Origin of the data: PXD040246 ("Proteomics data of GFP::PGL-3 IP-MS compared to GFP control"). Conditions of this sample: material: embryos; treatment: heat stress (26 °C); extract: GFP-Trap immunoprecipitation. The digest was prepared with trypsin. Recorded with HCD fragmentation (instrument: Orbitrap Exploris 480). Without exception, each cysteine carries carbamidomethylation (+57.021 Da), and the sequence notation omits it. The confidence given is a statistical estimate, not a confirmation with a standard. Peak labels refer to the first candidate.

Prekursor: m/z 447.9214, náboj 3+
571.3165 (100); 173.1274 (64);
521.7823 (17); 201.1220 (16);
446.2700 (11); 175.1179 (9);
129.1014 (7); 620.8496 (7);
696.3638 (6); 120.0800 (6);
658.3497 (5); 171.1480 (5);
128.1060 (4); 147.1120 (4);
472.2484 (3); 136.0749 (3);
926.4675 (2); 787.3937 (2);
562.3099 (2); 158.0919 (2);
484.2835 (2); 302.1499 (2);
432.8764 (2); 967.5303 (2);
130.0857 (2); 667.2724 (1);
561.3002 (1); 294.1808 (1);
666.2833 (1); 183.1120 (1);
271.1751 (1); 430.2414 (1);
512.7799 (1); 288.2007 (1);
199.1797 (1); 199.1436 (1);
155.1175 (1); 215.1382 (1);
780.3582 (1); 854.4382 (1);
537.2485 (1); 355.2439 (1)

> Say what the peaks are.
175.12 is y1; 288.20 is y2; 446.27 is y4; 561.30 is y5; 658.35 is y6; 787.39 is y7; 472.25 is y8^2; 521.78 is y9^2; 571.32 is y10^2; 620.85 is y11^2; 201.12 is b2; 158.09 is y1-NH3; 271.18 is y2-NH3; 926.47 is y8-NH3; 512.78 is y9-H2O^2; 562.31 is y10-H2O^2; 183.11 is b2-H2O; 173.13 is a2; 171.15 is internal VV-CO; 199.14 is internal VV; 215.14 is internal TL; 355.24 is internal VVR; 484.28 is internal VVRE

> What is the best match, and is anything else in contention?
TVVVREPDGTLR
Assignment confidence: firm, 99%

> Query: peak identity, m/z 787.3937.
The peak at m/z 787.3937 comes from y7, that is, the last 7 residues (EPDGTLR), charge 1+.